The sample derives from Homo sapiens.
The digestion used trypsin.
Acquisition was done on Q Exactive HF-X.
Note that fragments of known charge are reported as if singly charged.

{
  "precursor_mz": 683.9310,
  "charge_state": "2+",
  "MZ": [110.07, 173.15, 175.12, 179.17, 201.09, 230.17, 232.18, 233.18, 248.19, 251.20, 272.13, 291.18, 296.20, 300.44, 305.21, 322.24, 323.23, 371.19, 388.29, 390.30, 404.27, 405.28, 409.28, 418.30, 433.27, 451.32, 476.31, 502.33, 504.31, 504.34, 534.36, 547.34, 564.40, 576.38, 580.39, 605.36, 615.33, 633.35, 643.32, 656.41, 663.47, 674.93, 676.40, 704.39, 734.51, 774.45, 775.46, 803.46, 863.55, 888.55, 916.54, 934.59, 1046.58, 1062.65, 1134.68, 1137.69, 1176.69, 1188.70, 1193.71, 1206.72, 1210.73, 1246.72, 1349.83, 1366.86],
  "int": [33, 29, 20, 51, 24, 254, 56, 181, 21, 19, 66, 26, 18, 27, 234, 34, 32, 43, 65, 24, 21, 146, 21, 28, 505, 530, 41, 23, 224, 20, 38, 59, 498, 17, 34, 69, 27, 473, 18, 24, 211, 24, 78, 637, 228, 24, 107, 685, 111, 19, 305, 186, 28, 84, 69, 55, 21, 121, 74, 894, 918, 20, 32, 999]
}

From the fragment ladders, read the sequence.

The precursor, m/z 683.9310 with charge state 2+, has neutral mass 1365.847 Da.

y series, read from the C-terminus, starting from water plus a proton (19.018):
y1 451.32: +432.30 = K(+304.21)
y2 564.40: +113.08 = L/I
y3 663.47: +99.07 = V
y4 734.51: +71.04 = A
y5 863.55: +129.04 = E
y6 934.59: +71.04 = A
The gap from the last y ion to the whole peptide (MH+) is 432.26, which corresponds to Q with the terminal +304.21

The b series is read from the N-terminus and starts from a proton (1.007):
b1 433.27: +432.26 = Q with the terminal +304.21
b2 504.31: +71.04 = A
b3 633.35: +129.04 = E
b4 704.39: +71.04 = A
b5 803.46: +99.07 = V
b6 916.54: +113.08 = L/I
Remainder from the last b ion to MH+ minus water: 432.30 = K(+304.21)

Peptide matched to the spectrum: [+304.2071]-QAEAVLK[+304.2071], computed mass 1365.848 Da. The mass differences alone cannot distinguish L from I.

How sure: very high, 99%
Assignments: 1366.86: precursor | 803.46: b5 | 704.39: b4 | 451.32: y1 | 433.27: b1 | 564.40: y2 | 633.35: b3 | 916.54: b6 | 305.21: whole tag | 734.51: y4 | 504.31: b2 | 663.47: y3 | 934.59: y6 | 405.28: a1 | 863.55: y5 | 775.46: a5 | 676.40: a4 | 605.36: a3 | 272.13: AEA internal | 371.19: AEAV internal | 476.31: a2 | 201.09: AE internal | 674.93: precursor-H2O++ | 888.55: a6